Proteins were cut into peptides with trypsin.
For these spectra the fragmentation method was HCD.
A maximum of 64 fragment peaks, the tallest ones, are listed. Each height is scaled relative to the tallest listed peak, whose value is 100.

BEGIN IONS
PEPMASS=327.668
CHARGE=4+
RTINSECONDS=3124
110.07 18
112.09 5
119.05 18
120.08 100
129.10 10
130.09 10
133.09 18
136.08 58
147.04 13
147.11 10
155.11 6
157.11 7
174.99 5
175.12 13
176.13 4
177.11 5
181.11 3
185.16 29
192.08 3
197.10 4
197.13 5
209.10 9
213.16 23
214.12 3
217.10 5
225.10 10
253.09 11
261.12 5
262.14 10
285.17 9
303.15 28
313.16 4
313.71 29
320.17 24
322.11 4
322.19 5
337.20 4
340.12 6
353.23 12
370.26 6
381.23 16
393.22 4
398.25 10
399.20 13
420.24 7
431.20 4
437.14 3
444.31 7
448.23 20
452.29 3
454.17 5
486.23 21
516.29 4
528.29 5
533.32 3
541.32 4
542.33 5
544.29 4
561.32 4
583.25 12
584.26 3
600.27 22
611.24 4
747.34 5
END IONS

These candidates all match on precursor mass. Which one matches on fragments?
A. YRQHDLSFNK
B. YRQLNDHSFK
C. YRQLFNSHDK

Best fit: C
b and y ions matched to peaks: 3 for A, 5 for B and 9 for C.

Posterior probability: 99%
Ions assigned: F immonium 120.08, Y immonium 136.08, b2-NH3 303.15, b2 320.17, y5 600.27, y4 486.23, b3 448.23, H immonium 110.07, y3 399.20, y5-NH3 583.25, internal HD 253.09, y1 147.11, y2 262.14, y1-H2O 129.10, internal SH 225.10, internal RQL 398.25, y1-NH3 130.09, internal RQ 285.17, a3 420.24, internal SHD 340.12, internal NSHD 454.17, y6 747.34, R-NH3 immonium 112.09, b3-NH3 431.20, b4-NH3 544.29, internal SHD-H2O 322.11, b4 561.32, internal SH-CO 197.10, a4 533.32